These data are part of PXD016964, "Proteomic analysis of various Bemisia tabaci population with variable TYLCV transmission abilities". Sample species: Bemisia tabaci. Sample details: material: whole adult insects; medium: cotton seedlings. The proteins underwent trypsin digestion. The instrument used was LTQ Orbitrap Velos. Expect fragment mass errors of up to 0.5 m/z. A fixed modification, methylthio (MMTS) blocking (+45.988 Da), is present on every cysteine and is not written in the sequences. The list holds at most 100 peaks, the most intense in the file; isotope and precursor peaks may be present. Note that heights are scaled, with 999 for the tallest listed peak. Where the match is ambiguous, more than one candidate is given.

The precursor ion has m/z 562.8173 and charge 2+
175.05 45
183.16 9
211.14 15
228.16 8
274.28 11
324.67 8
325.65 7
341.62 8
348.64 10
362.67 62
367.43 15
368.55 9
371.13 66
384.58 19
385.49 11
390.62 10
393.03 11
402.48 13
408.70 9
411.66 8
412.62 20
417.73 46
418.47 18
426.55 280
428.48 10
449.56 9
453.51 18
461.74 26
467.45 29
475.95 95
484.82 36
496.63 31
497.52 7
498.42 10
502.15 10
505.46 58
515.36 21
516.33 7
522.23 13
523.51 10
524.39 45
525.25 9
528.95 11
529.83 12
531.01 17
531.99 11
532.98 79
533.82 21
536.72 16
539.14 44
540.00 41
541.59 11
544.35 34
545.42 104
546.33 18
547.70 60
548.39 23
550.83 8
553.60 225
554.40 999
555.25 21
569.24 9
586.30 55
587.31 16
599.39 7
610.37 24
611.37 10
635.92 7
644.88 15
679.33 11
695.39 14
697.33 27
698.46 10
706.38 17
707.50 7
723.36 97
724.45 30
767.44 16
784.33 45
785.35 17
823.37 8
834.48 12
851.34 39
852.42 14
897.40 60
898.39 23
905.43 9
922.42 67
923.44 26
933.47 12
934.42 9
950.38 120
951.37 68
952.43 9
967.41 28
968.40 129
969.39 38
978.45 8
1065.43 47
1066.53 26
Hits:
  RALSSAHQVR (confidence 0.99)
Modified residues: none
Chemical formula: C46H81N19O14
Precursor mass error: -0.9 ppm
Bond coverage: 9 of 9
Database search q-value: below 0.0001
Measured neutral mass: 1123.620 Da
Order not shown by the fragments: none
Fragment annotation: b8²⁺ 426.55, prec-H2O²⁺ 553.60, y9 968.40, b9 950.38, b7 723.36, b9²⁺ or y9-H2O²⁺ 475.95, a9 922.42, y8 897.40, b6 586.30, y7 784.33, y1 175.05, y4 539.14, b8 851.34, y9 13C 969.39, y9²⁺ 484.82, b7 13C 724.45, y6 697.33, y5 610.37, y8 13C 898.39, b5 515.36, y7 13C 785.35, b6 13C 587.31, b8 13C 852.42, y5 13C 611.37, y6 13C 698.46, b5 13C 516.33